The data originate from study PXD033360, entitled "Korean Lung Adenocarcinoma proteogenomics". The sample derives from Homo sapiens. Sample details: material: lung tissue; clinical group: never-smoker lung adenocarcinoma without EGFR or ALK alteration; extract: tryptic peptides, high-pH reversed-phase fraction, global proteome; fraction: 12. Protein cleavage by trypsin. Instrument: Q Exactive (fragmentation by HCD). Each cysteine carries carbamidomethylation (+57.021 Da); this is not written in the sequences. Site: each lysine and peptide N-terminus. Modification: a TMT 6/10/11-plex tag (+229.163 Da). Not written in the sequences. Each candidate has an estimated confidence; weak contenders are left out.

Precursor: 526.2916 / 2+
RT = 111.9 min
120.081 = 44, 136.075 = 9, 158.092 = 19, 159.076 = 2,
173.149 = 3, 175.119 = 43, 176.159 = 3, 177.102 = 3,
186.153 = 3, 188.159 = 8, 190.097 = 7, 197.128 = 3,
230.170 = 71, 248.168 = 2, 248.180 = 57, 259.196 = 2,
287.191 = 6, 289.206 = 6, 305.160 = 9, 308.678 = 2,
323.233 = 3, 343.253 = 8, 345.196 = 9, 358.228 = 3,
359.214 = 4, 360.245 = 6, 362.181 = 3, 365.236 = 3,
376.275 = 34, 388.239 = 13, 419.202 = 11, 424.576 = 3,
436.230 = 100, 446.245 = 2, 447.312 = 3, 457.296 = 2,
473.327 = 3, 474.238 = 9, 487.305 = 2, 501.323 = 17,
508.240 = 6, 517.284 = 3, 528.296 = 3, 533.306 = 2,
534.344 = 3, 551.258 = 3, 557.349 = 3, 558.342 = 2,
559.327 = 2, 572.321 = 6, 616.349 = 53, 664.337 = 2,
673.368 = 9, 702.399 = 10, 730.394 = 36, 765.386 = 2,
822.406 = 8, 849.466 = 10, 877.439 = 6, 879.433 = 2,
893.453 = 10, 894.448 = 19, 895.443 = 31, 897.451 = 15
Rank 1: GTLDGGFR (99%)
Formula: C43[13C]4H75N12[15N]O14; Mass error: +2.4 ppm; Intensity explained: 59%; Cleavages seen: 7 of 7; Protein's organism: Homo sapiens; Stretches of unproven order: none
Peak annotations:
| m/z | ion |
|---|---|
| 120.081 | imm F |
| 158.092 | y(1)-NH3 |
| 175.119 | y(1) |
| 230.170 | cleaved tag |
| 259.196 | a(1) |
| 287.191 | b(1) |
| 305.160 | y(2)-NH3 |
| 360.245 | a(2) |
| 362.181 | y(3)-NH3 |
| 388.239 | b(2) |
| 419.202 | y(4)-NH3 |
| 436.230 | y(4) |
| 473.327 | a(3) |
| 501.323 | b(3) |
| 517.284 | precursor-H2O++ |
| 551.258 | y(5) |
| 616.349 | b(4) |
| 664.337 | y(6) |
| 673.368 | b(5) |
| 702.399 | a(6) |
| 730.394 | b(6) |
| 765.386 | y(7) |